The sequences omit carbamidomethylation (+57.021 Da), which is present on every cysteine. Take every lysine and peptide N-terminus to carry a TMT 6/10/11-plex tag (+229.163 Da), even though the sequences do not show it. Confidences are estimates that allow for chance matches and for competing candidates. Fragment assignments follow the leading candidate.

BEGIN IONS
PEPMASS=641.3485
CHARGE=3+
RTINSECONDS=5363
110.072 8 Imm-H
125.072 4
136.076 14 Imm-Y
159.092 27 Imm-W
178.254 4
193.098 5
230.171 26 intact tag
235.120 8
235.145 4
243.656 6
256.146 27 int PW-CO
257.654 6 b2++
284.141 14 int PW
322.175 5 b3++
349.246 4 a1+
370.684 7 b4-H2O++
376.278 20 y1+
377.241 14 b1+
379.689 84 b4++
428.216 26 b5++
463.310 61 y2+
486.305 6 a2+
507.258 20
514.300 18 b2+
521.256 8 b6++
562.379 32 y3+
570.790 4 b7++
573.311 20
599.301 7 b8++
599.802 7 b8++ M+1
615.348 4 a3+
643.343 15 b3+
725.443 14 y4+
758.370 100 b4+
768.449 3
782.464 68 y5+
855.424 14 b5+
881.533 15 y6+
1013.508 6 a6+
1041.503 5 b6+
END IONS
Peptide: FHEDPWVGYVSK - 0.99
Modified residues: only the fixed ones | Chemical formula: C86[13C]8H134N18[15N]2O23 | Monoisotopic mass: 1921.0140 Da | Precursor mass error: +5.0 ppm | Explained intensity: 90% | Cleavages seen: 11 of 11 | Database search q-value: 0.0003 | Organism: Desulfitobacterium hafniense | Neutral mass: 1921.024 Da | Order taken from the database: none

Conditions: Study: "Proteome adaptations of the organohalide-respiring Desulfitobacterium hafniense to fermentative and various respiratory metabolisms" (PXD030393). The sample was taken from Desulfitobacterium hafniense DCB-2. Experimental condition: strain: DCB-2; material: cells; extract: OFF-Gel peptide fraction; fraction: 05. Proteolytic enzyme: trypsin. The peptide ions were fragmented by HCD; the mass spectrometer was Orbitrap Fusion Lumos.